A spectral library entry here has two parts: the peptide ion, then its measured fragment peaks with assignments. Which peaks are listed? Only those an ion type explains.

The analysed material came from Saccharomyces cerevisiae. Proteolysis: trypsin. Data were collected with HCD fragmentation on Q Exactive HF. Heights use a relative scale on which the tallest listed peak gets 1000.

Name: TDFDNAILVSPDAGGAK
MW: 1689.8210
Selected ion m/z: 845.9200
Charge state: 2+
| m/z | I | label |
| ---: | ---: | ---: |
| 120.081 | 605 | imm(F) |
| 129.103 | 305 | y1-H2O |
| 130.087 | 104 | y1-NH3 |
| 147.113 | 217 | y1 |
| 189.087 | 122 | a2 |
| 200.139 | 115 | y2-H2O |
| 201.123 | 238 | y2-NH3 |
| 217.082 | 259 | b2 |
| 244.092 | 167 | internal-DAG |
| 299.173 | 130 | internal-NAI |
| 301.114 | 130 | internal-DNA |
| 332.194 | 169 | y4 |
| 364.152 | 111 | b3 |
| 403.231 | 394 | y5 |
| 448.181 | 118 | internal-FDNA |
| 479.173 | 114 | b4 |
| 576.189 | 161 | b5-NH3 |
| 615.310 | 750 | y7 |
| 702.342 | 1000 | y8 |
| 801.412 | 606 | y9 |
| 914.496 | 875 | y10 |
| 1027.582 | 408 | y11 |
Posterior probability: 99%

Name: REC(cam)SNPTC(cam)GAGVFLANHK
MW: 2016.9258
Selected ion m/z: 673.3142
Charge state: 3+
| m/z | I | label |
| ---: | ---: | ---: |
| 110.072 | 168 | imm(H) |
| 120.081 | 705 | imm(F) |
| 129.102 | 325 | y1-H2O |
| 130.086 | 88 | y1-NH3 |
| 133.043 | 236 | imm(C(cam)) |
| 147.113 | 140 | y1 |
| 186.087 | 124 | internal-GAG |
| 266.161 | 71 | y2-H2O |
| 284.171 | 138 | y2 |
| 315.127 | 88 | b5-H2O++ |
| 324.130 | 66 | b5++ |
| 381.187 | 63 | y3-NH3 |
| 398.214 | 119 | y3 |
| 414.674 | 81 | b7-NH3++ |
| 423.183 | 117 | b7++ |
| 446.179 | 76 | b3 |
| 469.252 | 203 | y4 |
| 531.708 | 94 | b9++ |
| 582.338 | 170 | y5 |
| 637.820 | 84 | y12++ |
| 647.255 | 1000 | b5 |
| 712.382 | 67 | y6-NH3 |
| 729.405 | 357 | y6 |
| 827.347 | 100 | b7-H2O |
| 845.357 | 156 | b7 |
| 885.494 | 234 | y8 |
| 956.538 | 64 | y9 |
| 1013.556 | 173 | y10 |
| 1062.405 | 71 | b9 |
| 1173.592 | 148 | y11 |
| 1190.465 | 128 | b11 |
Posterior probability: 99%